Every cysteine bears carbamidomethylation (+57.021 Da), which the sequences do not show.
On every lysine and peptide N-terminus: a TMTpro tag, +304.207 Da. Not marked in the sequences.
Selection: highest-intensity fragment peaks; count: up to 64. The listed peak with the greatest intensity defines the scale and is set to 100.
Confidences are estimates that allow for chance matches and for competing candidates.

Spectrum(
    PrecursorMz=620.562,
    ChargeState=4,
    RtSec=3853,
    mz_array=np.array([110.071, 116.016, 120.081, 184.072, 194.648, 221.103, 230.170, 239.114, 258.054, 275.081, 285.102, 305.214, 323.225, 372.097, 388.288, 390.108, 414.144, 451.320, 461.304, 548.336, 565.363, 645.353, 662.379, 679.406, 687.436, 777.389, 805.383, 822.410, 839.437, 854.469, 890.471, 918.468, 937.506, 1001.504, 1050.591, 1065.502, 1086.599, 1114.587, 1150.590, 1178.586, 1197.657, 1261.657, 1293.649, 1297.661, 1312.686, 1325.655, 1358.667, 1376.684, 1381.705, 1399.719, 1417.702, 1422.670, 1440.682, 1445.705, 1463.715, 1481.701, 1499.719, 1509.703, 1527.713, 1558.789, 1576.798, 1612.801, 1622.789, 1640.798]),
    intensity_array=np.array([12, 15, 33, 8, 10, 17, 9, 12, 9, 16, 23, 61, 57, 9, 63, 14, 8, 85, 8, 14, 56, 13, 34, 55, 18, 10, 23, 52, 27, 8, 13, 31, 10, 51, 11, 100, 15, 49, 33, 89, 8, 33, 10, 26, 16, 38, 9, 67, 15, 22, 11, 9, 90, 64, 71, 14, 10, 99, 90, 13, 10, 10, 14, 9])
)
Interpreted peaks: 451.320 -> y1 +K; 565.363 -> y2 +N; 679.406 -> y3 +N; 839.437 -> y4 +C; 805.383 -> b4; 918.468 -> b5 +L; 1065.502 -> b6 +M[Oxidation]; 1178.586 -> b7 +L; 1325.655 -> b8 +F; 1440.682 -> b9 +D; 1527.713 -> b10 +S; 1640.798 -> b11 +I; 548.336 -> y2-NH3; 662.379 -> y3-NH3; 822.410 -> y4-NH3; 854.469 -> b5-CH4SO; 1001.504 -> b6-CH4SO; 1114.587 -> b7-CH4SO; 1261.657 -> b8-CH4SO; 1376.684 -> b9-CH4SO; 1422.670 -> b9-H2O; 1463.715 -> b10-CH4SO; 1509.703 -> b10-H2O; 1576.798 -> b11-CH4SO; 1622.789 -> b11-H2O; 777.389 -> a4; 890.471 -> a5; 1150.590 -> a7; 1297.661 -> a8; 1499.719 -> a10; 1612.801 -> a11; 275.081 -> internal CN; 110.071 -> imm H; 120.081 -> imm F; 305.214 -> intact tag
Ranking: {"M[Oxidation]HESLM[Oxidation]LFDSICNNK": 0.95}
Explained intensity: 74%; Cleavages seen: 11 of 14; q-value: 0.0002; Order not fixed by the main ion series: M1-S4

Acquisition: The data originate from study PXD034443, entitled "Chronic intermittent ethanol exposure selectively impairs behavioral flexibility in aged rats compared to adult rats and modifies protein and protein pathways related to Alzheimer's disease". In terms of species, the sample is from Rattus norvegicus. Conditions of this sample: material: hippocampus; time: young adult (8 weeks old at start); tmt mix: ethanol gavage and water gavage rats; fraction: 6. Digestion of the proteins employed trypsin. For these measurements the instrument was Q Exactive HF.